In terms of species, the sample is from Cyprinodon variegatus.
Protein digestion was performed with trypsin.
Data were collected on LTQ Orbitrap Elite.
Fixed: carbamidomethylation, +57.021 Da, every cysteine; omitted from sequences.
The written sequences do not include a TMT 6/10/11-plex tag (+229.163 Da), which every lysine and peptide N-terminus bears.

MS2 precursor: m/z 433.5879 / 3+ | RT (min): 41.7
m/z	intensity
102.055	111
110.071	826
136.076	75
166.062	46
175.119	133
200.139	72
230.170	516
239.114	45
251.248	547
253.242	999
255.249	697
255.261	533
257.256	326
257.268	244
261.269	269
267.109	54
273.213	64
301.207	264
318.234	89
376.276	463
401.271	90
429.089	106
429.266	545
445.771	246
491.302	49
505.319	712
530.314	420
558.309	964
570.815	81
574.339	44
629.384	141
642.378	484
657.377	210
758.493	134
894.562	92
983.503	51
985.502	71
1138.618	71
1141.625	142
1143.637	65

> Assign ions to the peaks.
y1+ = 376.276, y2+ = 505.319, y3+ = 642.378, b1+ = 301.207, b2+ = 429.266, b3+ = 558.309, b4+ = 657.377, a1+ = 273.213, a2+ = 401.271, a3+ = 530.314, a4+ = 629.384, HE-CO internal = 239.114, HE internal = 267.109, immonium E = 102.055, immonium H = 110.071, intact tag = 230.170

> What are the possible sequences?
AQEVHEK
Match confidence: secure, 99%

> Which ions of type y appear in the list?
y1, y2 and y3.

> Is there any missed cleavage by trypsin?
No missed sites.

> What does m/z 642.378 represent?
m/z 642.378 represents y3+, namely the last 3 residues (HEK), charge 1+.

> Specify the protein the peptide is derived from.
Triosephosphate isomerase (A0A3Q2DS92), residues 201 to 207; the same sequence is also encoded elsewhere (other genes: 1).